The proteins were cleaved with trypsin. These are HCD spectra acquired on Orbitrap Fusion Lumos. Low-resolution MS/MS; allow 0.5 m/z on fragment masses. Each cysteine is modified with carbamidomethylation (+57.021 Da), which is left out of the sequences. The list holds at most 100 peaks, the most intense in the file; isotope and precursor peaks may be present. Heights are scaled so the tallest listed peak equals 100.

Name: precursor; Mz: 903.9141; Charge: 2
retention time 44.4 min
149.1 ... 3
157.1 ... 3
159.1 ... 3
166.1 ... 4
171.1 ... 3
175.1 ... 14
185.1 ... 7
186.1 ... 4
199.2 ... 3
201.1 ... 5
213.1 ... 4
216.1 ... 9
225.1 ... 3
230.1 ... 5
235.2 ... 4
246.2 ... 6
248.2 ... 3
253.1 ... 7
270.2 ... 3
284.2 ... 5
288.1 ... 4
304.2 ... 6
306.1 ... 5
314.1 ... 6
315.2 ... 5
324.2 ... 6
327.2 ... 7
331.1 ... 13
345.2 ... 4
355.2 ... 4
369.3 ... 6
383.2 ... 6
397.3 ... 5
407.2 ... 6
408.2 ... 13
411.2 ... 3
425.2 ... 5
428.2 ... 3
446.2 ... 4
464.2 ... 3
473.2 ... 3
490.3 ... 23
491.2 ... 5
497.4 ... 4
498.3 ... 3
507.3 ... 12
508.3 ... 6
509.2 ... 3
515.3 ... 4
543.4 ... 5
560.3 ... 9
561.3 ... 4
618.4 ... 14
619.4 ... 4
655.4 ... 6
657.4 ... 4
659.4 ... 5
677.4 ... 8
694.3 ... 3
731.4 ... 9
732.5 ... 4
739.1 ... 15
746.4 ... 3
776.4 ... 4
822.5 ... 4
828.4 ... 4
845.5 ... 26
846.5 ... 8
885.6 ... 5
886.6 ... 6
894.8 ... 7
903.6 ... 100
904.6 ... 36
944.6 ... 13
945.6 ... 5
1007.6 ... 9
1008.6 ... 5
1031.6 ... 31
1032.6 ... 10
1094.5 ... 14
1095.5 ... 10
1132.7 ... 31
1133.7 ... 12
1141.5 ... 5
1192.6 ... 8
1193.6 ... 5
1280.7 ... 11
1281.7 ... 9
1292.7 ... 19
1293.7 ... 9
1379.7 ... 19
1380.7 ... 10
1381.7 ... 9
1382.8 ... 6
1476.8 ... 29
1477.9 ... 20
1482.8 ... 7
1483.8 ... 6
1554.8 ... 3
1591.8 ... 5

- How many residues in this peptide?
  Peptide length = 15 residues.

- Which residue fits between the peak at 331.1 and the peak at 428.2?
  The gap is 97.1, which matches proline (P), residue mass 97.1.

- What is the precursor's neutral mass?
  1805.814 Da, obtained as 2 × (m/z − 1.00728).

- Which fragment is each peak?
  [(159.1, "W immonium"), (175.1, "y1"), (199.2, "b2-NH3"), (216.1, "b2"), (304.2, "y2"), (314.1, "b3-NH3"), (331.1, "b3"), (411.2, "b4-NH3"), (428.2, "b4"), (473.2, "y3-NH3"), (490.3, "y3"), (491.2, "y3 isotope"), (497.4, "b5-H2O"), (515.3, "b5"), (618.4, "y4"), (619.4, "y4 isotope"), (657.4, "b6-H2O"), (731.4, "y5"), (732.5, "y5 isotope"), (739.1, "y12²⁺"), (776.4, "b7"), (845.5, "y6"), (846.5, "y6 isotope"), (944.6, "y7"), (1031.6, "y8"), (1032.6, "y8 isotope"), (1132.7, "y9"), (1133.7, "y9 isotope"), (1292.7, "y10"), (1293.7, "y10 isotope"), (1379.7, "y11"), (1380.7, "y11 isotope"), (1476.8, "y12"), (1477.9, "y12 isotope"), (1591.8, "y13")]

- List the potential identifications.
  TNDPSCTSVNLQWER - 99%

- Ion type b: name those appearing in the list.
  b2, b3, b4, b5 and b7.